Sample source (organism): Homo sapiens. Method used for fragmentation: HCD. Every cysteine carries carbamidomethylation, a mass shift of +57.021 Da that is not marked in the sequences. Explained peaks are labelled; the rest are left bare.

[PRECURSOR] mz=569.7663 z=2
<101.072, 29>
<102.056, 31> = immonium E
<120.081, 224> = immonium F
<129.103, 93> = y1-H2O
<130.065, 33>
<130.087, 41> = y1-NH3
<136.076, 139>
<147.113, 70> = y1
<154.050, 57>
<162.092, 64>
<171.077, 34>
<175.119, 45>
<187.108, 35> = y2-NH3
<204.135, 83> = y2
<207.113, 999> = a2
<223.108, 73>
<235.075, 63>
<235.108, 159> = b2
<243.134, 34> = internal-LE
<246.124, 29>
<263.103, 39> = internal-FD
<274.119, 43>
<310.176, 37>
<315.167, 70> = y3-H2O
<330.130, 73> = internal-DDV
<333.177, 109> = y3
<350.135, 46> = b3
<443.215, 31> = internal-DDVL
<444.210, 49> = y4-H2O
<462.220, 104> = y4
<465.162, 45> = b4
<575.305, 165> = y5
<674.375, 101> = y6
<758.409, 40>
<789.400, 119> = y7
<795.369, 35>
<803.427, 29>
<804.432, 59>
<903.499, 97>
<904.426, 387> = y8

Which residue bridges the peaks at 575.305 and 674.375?
It works out to 99.070, which fits valine (V) (residue mass 99.068).

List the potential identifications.
SFDDVLEEGK
P(correct): 99%

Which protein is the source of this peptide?
LIM domain only protein 7 (LMO7, Q8WWI1), residues 805 to 814.

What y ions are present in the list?
y1, y2, y3, y4, y5, y6, y7 and y8.